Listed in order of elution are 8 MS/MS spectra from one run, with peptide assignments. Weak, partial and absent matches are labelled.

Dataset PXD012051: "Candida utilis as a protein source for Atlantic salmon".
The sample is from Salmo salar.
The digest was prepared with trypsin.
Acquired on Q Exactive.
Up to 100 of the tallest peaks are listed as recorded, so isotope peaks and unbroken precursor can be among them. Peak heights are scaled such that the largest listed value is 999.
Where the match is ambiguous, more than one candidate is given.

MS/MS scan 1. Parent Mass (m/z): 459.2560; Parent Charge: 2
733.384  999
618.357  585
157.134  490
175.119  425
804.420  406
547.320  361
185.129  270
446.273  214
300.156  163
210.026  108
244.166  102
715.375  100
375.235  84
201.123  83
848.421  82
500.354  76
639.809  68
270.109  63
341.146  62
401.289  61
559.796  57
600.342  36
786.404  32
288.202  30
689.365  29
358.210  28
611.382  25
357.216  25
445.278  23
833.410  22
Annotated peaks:
175.119: y_1 +R
375.235: y_3 +TV
446.273: y_4 +A
547.320: y_5 +T
618.357: y_6 +A
733.384: y_7 +D
804.420: y_8 +A
185.129: b_2 +LA
300.156: b_3 +D
358.210: y_3-NH3
600.342: y_6-H2O
715.375: y_7-H2O
786.404: y_8-H2O
157.134: a_2
201.123: int(TV)
Possible peptides:
1. LADATATVR - 0.99
Neutral mass: 916.497 Da
Specificity: one end was not made by the enzyme

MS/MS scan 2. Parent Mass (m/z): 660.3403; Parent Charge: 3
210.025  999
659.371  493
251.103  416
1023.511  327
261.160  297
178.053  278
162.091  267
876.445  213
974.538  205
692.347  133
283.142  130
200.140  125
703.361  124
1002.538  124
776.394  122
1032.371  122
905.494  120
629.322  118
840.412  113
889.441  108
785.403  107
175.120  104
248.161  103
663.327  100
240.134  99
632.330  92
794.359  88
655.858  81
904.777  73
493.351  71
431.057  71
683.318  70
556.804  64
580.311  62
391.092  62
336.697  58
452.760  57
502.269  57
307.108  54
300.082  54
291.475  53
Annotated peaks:
248.161: y_2 +TK
840.412: y_8
876.445: y_16++
889.441: b_8
1002.538: b_9 +L
663.327: b_12++ +HAN(+0.98)
785.403: b_7-NH3
776.394: b_15-NH3++
200.140: a_2
974.538: a_9
Possible peptides:
1. NLASRPYSLHAN(+0.98)GVSYTK - 0.70
2. something else - 0.30
Neutral mass: 1977.999 Da

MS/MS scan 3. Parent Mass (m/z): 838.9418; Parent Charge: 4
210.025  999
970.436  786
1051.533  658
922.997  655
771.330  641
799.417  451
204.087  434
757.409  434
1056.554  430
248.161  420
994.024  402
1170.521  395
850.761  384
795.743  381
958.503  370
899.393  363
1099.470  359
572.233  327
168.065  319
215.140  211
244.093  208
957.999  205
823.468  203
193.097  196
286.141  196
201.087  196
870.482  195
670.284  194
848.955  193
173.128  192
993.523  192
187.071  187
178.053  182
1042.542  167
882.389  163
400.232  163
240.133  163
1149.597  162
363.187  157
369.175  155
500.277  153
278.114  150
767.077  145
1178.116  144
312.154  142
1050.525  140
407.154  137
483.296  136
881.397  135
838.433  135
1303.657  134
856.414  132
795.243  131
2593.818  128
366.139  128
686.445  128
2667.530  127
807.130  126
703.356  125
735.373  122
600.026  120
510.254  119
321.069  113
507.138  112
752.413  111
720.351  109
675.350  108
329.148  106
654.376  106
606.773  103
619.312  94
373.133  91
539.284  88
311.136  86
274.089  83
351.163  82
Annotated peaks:
823.468: y_7
799.417: y_14++
848.955: y_15++ +V
957.999: y_17++ +AF
993.523: y_18++ +A
1051.533: y_29+++
757.409: b_7
870.482: b_8 +I
500.277: b_9++ +E
1056.554: b_10 +G
1042.542: y_19-NH3++
675.350: b_13-H2O++
173.128: a_2
312.154: int(PVN(+0.98))
369.175: int(GPVN(+0.98))
958.503: y_17++ iso1
994.024: y_18++ iso1
Possible peptides:
1. SLKEELGIEGPVN(+0.98)AAFVC(+57.02)AGHHIVHIIQGQK - 0.50
2. SLKEELGIEGPVNAAFVC(+57.02)AGHHIVHIIQGQK with an M+1 precursor - 0.10
3. something else - 0.40
Neutral mass: 3351.738 Da

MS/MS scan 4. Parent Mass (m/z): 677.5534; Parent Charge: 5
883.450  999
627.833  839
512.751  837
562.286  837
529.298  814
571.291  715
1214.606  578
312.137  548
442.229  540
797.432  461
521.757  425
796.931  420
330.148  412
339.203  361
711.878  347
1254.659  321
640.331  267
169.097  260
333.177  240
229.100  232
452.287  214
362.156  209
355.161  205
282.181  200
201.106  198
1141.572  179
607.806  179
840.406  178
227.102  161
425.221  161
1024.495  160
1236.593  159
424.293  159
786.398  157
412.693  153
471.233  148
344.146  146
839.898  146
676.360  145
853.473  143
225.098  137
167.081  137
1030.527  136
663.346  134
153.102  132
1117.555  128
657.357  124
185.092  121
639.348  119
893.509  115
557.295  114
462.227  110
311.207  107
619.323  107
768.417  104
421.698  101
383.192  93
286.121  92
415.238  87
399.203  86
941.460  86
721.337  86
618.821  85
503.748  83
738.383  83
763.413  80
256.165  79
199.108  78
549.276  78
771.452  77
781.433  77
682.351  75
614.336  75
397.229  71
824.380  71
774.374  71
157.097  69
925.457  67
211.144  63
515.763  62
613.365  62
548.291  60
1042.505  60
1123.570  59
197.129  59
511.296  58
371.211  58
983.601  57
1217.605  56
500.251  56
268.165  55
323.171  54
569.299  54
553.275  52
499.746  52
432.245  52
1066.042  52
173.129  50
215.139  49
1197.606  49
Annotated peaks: nothing assigned
Possible peptides: unidentified
Neutral mass: 3382.731 Da

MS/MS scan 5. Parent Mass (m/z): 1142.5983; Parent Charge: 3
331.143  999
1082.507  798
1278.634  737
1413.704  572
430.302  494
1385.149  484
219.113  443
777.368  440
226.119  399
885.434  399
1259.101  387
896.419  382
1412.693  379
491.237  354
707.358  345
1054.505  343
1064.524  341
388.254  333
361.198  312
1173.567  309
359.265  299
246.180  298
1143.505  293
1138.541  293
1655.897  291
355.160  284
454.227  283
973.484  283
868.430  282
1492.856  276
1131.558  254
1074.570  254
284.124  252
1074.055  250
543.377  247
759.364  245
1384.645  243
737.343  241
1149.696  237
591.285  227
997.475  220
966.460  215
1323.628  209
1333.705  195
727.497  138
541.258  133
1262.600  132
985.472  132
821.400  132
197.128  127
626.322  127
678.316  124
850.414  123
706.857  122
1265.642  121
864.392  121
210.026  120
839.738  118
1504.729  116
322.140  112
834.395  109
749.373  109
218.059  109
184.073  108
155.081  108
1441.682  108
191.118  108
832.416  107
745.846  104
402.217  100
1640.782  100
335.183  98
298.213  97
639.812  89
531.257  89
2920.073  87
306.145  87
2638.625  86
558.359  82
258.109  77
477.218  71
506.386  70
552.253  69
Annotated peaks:
246.180: y_2 +VK
359.265: y_3 +L
430.302: y_4 +A
543.377: y_5 +L
727.497: y_7 +AL
1149.696: y_11
1492.856: y_14 +TLE
1655.897: y_15 +Y
219.113: b_2 +FA
306.145: b_3 +S
531.257: b_5 +PQ
759.364: b_7 +LD
896.419: b_8 +H
1082.507: b_9 +W
1278.634: b_11 +PV
639.812: b_11++
1640.782: b_15
966.460: b_17++ +QY
1173.567: b_21++
1384.645: b_25++
626.322: b_6-H2O
1064.524: b_19-H2O++
1259.101: b_23-NH3++
191.118: a_2
868.430: a_8
1054.505: a_9
226.119: int(PAG)
298.213: int(ALL)
322.140: int(SYA)
454.227: int(PQLD)
491.237: int(PAGHQ)
552.253: int(LDHW)
591.285: int(PQLDH)
777.368: int(PQLDHW)
1385.149: b_25++ iso1
Possible peptides:
1. FASPQLDHWPVPAGHQYTLEATSYALLALVK with an M+2 precursor - 0.60
2. FASPQLDHWPVPAGHQ(+0.98)YTLEATSYALLALVK with an M+1 precursor - 0.35
From protein: Complement C3 (LOC106605128, A0ABM3ETF7)
Neutral mass: 3424.773 Da (M+2 peak)

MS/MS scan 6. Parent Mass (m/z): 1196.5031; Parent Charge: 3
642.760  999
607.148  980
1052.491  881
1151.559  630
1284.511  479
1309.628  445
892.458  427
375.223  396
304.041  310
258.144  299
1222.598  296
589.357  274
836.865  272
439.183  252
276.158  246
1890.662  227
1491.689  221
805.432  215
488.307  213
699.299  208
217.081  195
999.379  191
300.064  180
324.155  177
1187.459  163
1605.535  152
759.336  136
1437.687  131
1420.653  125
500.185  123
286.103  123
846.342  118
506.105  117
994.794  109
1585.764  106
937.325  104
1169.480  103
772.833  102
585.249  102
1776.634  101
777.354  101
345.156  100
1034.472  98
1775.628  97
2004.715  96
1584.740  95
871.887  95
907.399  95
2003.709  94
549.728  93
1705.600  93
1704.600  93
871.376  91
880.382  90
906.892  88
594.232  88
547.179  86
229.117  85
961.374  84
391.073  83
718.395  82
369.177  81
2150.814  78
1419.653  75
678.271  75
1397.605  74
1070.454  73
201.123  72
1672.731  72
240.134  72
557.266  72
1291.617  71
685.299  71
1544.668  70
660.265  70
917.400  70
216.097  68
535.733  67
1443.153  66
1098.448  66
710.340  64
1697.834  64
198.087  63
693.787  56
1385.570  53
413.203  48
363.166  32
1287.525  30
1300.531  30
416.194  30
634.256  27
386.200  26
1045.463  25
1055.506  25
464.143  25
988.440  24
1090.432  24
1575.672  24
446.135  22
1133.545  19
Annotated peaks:
276.158: y_2 +EK
375.223: y_3 +V
488.307: y_4 +L
589.357: y_5 +T
718.395: y_6 +E
805.432: y_7 +S
892.458: y_8 +S
1052.491: y_9 +C(+57.02)
1151.559: y_10 +V
1222.598: y_11 +A
1309.628: y_12 +S
1437.687: y_13 +Q
1584.740: y_14 +F
1697.834: y_15 +L
304.041: b_2 +C(+39.99)C(+57.02)
391.073: b_3 +S
506.105: b_4 +D
607.148: b_5 +T
1605.535: b_13
1704.600: b_14 +V
1775.628: b_15 +A
1890.662: b_16 +D
2003.709: b_17 +L
2150.814: b_18 +F
258.144: y_2-H2O
1034.472: y_9-H2O
1133.545: y_10-H2O
1291.617: y_12-H2O
1419.653: y_13-H2O
1420.653: y_13-NH3
710.340: y_13-H2O++
937.325: b_16-NH3++
198.087: int(QS-H2O)
201.123: int(DL-CO)
216.097: int(QS)
217.081: int(DT)
229.117: int(DL)
324.155: int(PPE)
345.156: int(FQS-H2O)
363.166: int(FQS)
386.200: int(QSAV)
439.183: int(PPED)
464.143: int(C(+57.02)SDT)
1705.600: b_14 iso1
1776.634: b_15 iso1
2004.715: b_17 iso1
Possible peptides:
1. C(+39.99)C(+57.02)SDTPPEDC(+57.02)ERDVADLFQSAVC(+57.02)SSETLVEK - 0.90
Neutral mass: 3586.487 Da

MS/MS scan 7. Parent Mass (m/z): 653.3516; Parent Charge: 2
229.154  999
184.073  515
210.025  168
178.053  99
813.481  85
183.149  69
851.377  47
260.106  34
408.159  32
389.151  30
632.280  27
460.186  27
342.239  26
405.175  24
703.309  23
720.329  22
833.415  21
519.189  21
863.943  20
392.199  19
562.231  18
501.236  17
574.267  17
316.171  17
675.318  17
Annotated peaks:
229.154: y_2 +PI
342.239: y_3 +L
316.171: b_3 +LAM
720.329: b_6 +QEF
851.377: b_7 +M
703.309: b_6-NH3
260.106: int(MQ)
389.151: int(MQE)
392.199: int(FMI)
405.175: int(QEF)
408.159: int(EFM)
460.186: int(AMQE)
Possible peptides:
1. LAMQEFMILPI - 0.99
Neutral mass: 1304.689 Da
Specificity: one end was not made by the enzyme

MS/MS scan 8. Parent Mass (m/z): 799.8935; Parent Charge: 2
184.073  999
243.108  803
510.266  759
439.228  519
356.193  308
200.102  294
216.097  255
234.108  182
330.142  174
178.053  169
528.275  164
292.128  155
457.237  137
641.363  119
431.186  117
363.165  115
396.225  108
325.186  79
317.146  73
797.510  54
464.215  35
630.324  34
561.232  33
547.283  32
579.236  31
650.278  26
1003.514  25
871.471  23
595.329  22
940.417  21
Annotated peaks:
234.108: y_2 +TN
243.108: b_2 +(+43.01)-AQ
356.193: b_3 +L
457.237: b_4 +T
528.275: b_5 +A
641.363: b_6 +L
1003.514: b_9 +YQA
216.097: y_2-H2O
330.142: y_3-H2O
431.186: y_4-H2O
579.236: y_5-NH3
650.278: y_6-NH3
940.417: y_8-H2O
439.228: b_4-H2O
510.266: b_5-H2O
200.102: int(QA)
292.128: int(YQ)
317.146: int(TNT)
363.165: int(YQA)
464.215: int(FTNT)
Possible peptides:
1. (+43.01)-AQLTALYQAFTNTN - 0.90
Neutral mass: 1597.772 Da